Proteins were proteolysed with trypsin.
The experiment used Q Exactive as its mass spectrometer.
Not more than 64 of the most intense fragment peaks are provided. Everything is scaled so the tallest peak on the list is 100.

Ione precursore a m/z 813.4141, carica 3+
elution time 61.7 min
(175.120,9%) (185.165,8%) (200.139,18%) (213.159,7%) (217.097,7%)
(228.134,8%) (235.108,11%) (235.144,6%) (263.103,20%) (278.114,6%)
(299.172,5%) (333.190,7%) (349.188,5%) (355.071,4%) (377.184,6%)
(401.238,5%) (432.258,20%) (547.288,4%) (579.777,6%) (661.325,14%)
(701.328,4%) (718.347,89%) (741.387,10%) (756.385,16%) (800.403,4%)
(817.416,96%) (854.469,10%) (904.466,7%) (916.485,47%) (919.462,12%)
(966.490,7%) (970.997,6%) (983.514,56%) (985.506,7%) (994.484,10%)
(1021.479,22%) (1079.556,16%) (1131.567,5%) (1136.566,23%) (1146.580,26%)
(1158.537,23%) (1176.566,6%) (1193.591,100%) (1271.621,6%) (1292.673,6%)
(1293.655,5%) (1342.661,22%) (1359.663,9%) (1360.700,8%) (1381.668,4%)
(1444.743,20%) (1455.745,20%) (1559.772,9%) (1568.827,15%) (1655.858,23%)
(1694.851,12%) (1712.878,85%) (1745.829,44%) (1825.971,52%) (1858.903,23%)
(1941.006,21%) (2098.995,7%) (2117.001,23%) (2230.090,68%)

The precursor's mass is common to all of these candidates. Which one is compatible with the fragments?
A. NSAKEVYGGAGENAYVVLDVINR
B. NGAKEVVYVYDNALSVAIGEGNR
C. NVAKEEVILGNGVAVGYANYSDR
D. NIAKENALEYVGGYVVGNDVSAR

D, that is, NIAKENALEYVGGYVVGNDVSAR. For the b and y ions, the match counts are 1 for A, 1 for B, 3 for C and 19 for D.

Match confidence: near certain
Fragment annotation: 175.12: y1, 333.19: y3, 432.26: y4, 547.29: y5, 661.33: y6, 718.35: y7, 817.42: y8, 916.49: y9, 1079.56: y10, 1136.57: y11, 1193.59: y12, 1292.67: y13, 1455.75: y14, 228.13: b2, 299.17: b3, 741.39: b7, 854.47: b8, 983.51: b9, 1146.58: b10, 701.33: y7-17, 800.40: y8-17, 1176.57: y12-17, 966.49: b9-17, 1342.66: b13-17, 200.14: a2, 278.11: internal GGY, 377.18: internal YVGG